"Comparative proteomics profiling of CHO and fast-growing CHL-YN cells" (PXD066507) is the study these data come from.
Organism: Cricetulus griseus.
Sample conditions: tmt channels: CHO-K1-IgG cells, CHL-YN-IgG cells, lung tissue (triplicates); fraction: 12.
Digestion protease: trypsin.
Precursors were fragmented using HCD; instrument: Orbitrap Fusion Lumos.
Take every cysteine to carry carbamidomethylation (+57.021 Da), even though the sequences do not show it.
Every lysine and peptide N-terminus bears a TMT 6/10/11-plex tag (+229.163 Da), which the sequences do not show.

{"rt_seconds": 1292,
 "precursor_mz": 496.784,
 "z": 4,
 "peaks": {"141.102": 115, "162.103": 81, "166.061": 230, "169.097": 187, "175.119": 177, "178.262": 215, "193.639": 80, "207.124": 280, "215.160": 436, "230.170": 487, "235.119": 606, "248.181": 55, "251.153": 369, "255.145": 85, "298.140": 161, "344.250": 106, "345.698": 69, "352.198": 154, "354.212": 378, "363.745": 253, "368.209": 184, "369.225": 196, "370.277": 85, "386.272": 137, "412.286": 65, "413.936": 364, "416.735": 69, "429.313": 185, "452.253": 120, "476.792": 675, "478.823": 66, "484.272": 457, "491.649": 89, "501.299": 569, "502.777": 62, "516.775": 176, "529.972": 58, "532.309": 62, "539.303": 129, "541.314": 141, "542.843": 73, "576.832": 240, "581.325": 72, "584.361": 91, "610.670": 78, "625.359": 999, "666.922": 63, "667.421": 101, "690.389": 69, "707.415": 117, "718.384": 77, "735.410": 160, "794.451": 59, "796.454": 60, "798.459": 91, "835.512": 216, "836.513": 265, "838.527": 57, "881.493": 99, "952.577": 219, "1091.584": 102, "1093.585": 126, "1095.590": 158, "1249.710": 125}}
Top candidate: RDPHPAEPEKPPR 0.99
Chemical formula: C82[13C]8H144N24[15N]2O24 | Intensity explained: 67% | Backbone bonds with an ion: 9 of 12 | Neutral mass: 1983.107 Da
Ion assignments: 141.10 int(PA-28), 169.10 int(PA), 175.12 y1, 193.64 b1^2, 207.12 int(PH-28), 230.17 tag ion, 235.12 int(PH), 251.15 b2^2, 255.15 y2-17, 298.14 int(PAE), 352.20 y3-17, 363.75 y4^2, 368.21 b4^2, 369.23 y3, 386.27 b1, 416.74 b5^2, 452.25 b6^2, 476.79 y6^2, 484.27 b2-17, 501.30 b2, 516.78 b7^2, 532.31 y7-18^2, 539.30 b10^3, 541.31 y7^2, 576.83 y8^2, 581.33 b3-17, 584.36 int(PEK), 625.36 y9^2, 707.42 a4, 718.38 b4-17, 735.41 b4, 881.49 int(PAEPEK), 952.58 y6, 1249.71 y9